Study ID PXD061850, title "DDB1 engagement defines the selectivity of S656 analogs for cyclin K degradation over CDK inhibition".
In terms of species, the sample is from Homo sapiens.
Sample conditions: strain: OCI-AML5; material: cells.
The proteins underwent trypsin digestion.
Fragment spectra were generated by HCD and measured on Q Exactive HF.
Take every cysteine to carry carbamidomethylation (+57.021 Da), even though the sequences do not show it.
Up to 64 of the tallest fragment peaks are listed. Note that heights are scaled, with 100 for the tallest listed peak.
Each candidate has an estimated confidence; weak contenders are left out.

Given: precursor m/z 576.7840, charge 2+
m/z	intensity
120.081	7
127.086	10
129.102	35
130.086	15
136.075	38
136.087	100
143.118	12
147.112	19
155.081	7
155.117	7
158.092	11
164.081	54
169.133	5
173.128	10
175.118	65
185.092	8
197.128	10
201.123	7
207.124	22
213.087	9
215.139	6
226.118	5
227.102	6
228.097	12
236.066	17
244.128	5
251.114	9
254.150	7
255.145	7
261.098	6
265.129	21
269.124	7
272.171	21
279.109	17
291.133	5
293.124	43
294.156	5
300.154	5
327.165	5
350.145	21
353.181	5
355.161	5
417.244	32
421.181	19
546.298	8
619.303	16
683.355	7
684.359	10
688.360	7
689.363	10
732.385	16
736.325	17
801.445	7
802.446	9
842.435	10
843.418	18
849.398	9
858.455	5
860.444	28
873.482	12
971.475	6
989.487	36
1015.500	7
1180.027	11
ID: [Delta:H(2)C(2)]-HEQISDLER [highly likely, 85%]
Modifications: an acetaldehyde adduct on the N-terminus
Calculated mass: 1151.5571 Da
Precursor error: -3.2 ppm
Cleavages seen: 6 of 8
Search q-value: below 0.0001
Protein's organism: Homo sapiens
Neutral mass: 1151.553 Da
Stretches of unproven order: S5-D6, L7-E8
Ion assignments:
136.087 a1
158.092 y1-NH3
164.081 b1
173.128 int(IS-CO)
175.118 y1
201.123 int(IS)
265.129 a2
293.124 b2
417.244 y3
421.181 b3
619.303 y5
732.385 y6
736.325 b6
842.435 y7-H2O
843.418 y7-NH3
860.444 y7
971.475 y8-H2O
989.487 y8